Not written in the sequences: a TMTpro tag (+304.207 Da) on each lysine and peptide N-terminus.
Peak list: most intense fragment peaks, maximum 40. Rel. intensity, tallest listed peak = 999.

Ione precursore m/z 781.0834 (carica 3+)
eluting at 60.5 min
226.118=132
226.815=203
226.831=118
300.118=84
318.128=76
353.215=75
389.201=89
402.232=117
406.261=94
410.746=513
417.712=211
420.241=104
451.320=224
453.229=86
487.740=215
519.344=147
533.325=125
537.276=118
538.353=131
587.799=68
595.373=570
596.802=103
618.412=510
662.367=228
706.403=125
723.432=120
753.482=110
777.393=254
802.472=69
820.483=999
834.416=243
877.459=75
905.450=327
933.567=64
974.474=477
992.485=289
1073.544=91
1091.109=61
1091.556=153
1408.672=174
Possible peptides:
#1 DIEDGASVTTDLPQGSK 99%
Mods: only the fixed ones
Elemental formula: C87[13C]14H167N21[15N]4O37
Intensity explained: 74%
Bonds covered: 14 of 16
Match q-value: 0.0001
Species: Bdellovibrio bacteriovorus
Neutral mass: 2340.228 Da
Annotation:
226.118=132 = internal PQ
226.815=203 = ?
226.831=118 = ?
300.118=84 = internal TTD-H2O
318.128=76 = internal TTD
353.215=75 = y4-H2O 2+
389.201=89 = internal SVTT
402.232=117 = y5-NH3 2+
406.261=94 = ?
410.746=513 = y5 2+
417.712=211 = ?
420.241=104 = b1
451.320=224 = y1
453.229=86 = ?
487.740=215 = ?
519.344=147 = ?
533.325=125 = b2
537.276=118 = ?
538.353=131 = y2
587.799=68 = ?
595.373=570 = y3
596.802=103 = ?
618.412=510 = ?
662.367=228 = b3
706.403=125 = y4-NH3
723.432=120 = y4
753.482=110 = ?
777.393=254 = b4
802.472=69 = y5-H2O
820.483=999 = y5
834.416=243 = b5
877.459=75 = a6
905.450=327 = b6
933.567=64 = y6
974.474=477 = b7-H2O
992.485=289 = b7
1073.544=91 = b8-H2O
1091.109=61 = ?
1091.556=153 = b8
1408.672=174 = b11

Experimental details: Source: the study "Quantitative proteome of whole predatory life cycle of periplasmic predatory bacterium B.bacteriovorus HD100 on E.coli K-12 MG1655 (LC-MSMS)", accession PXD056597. The sample was prepared from Bdellovibrio bacteriovorus HD100. The sample: strain: HD100 and K-12 MG1655; material: cell pellet; genotype: wild type; medium: Ca/HEPES buffer. Digested with trypsin. The instrument was Orbitrap Fusion Lumos.